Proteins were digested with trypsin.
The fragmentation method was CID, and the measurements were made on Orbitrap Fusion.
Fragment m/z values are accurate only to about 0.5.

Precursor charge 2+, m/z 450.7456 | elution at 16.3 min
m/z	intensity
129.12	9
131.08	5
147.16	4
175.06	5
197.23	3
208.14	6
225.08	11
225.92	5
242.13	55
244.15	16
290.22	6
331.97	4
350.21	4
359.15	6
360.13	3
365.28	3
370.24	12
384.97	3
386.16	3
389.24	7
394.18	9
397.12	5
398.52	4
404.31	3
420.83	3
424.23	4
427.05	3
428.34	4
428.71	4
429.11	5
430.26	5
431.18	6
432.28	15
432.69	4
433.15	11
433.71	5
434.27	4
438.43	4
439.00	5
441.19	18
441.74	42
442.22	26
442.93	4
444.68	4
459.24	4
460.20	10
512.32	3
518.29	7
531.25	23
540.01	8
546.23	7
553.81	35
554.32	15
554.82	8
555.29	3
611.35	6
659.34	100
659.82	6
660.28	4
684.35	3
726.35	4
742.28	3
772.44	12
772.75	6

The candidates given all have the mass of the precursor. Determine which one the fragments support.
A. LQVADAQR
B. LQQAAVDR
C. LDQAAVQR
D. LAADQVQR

It is B, LQQAAVDR.

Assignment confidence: 0.99
Fragment ions: 175.06 (y1) | 225.08 (b2-NH3) | 242.13 (b2) | 290.22 (y2) | 370.24 (b3) | 389.24 (y3) | 394.18 (y7 2+) | 424.23 (b4-NH3) | 441.19 (b4) | 441.74 (precursor-H2O 2+) | 460.20 (y4) | 512.32 (b5) | 531.25 (y5) | 611.35 (b6) | 659.34 (y6) | 726.35 (b7)